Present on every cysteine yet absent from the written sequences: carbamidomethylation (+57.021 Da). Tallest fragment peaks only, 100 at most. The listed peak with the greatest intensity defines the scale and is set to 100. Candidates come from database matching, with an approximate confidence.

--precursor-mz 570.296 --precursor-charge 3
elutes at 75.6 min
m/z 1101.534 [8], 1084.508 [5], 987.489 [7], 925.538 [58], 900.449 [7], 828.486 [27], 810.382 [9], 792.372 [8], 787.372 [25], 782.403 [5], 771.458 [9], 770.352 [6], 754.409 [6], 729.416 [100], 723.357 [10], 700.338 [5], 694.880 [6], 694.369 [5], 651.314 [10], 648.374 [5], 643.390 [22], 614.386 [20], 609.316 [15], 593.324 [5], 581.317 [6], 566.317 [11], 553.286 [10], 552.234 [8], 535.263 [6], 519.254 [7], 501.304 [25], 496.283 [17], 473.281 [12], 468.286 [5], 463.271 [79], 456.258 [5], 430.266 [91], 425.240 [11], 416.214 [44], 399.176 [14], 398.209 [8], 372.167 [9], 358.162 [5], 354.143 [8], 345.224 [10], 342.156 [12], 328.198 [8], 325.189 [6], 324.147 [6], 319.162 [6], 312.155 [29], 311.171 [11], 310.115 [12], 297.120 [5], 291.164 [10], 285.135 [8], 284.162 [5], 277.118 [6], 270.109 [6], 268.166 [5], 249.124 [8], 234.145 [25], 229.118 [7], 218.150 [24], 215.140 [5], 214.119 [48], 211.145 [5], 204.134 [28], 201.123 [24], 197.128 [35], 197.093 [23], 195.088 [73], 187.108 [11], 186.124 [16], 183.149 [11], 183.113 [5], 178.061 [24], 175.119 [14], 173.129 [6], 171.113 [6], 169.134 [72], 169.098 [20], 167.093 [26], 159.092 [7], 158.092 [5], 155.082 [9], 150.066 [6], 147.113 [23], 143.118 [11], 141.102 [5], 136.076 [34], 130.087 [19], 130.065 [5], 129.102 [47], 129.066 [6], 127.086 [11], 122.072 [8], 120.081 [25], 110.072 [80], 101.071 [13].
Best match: GAGGLQGPDGQQGLQGLR [highly likely, 90%]
Formula: C70H117N25O25 | Explained intensity: 8% | Source protein: Fibrillar collagen NC1 domain-containing protein (DPMN_080192, A0A9D3YQE2) | Stretches of unproven order: G1-A2, G3-G10, G13-L14, G16-L17
Annotated peaks:
ion	m/z
y6	643.39
y1	175.12
a2	101.07
y4	473.28
y3	345.22
y7	771.46
b10	810.38
y3-NH3	328.20
b10-H2O	792.37
b2	129.07
y7-NH3	754.41
a3	158.09
y16-NH3++	782.40
y4-NH3	456.26

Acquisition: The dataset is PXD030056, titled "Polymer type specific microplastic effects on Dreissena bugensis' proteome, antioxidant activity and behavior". Taxonomy: Dreissena rostriformis bugensis. Sample details: material: digestive gland. Protease for the digest: trypsin. The peptides were measured on Q Exactive HF-X.